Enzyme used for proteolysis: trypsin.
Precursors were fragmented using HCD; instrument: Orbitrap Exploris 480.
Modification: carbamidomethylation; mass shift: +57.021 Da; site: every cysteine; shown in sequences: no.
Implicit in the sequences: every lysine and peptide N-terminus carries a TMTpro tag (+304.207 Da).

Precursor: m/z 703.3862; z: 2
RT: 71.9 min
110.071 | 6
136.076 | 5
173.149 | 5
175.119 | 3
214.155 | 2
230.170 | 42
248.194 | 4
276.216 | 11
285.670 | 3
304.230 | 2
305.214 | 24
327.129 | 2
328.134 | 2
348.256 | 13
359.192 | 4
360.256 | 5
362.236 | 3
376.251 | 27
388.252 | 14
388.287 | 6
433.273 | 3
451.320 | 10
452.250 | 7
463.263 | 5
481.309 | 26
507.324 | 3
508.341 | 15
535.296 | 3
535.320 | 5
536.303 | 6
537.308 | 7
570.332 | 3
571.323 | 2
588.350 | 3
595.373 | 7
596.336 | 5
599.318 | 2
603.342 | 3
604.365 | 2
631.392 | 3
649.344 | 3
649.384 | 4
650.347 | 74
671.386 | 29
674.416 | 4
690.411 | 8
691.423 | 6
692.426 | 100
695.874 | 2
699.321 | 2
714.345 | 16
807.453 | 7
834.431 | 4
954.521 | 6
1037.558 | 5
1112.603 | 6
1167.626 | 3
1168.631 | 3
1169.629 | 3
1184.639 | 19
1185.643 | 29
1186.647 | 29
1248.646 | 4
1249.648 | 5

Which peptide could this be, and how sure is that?
* M[+15.9949]FDPSGK - 99%

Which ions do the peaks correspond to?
{"305.214": "whole tag", "451.320": "y1", "452.250": "b1", "508.341": "y2", "535.320": "b2-CH4SO", "571.323": "a2", "595.373": "y3", "599.318": "b2", "650.347": "b3-CH4SO", "671.386": "p-CH4SO++", "674.416": "y4-H2O", "692.426": "y4", "714.345": "b3", "807.453": "y5", "834.431": "b5-CH4SO", "954.521": "y6"}

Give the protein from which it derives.
Myosin regulatory light chain 2, atrial isoform (MYL7, Q01449), residues 113 to 119.

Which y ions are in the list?
y1, y2, y3, y4, y5 and y6.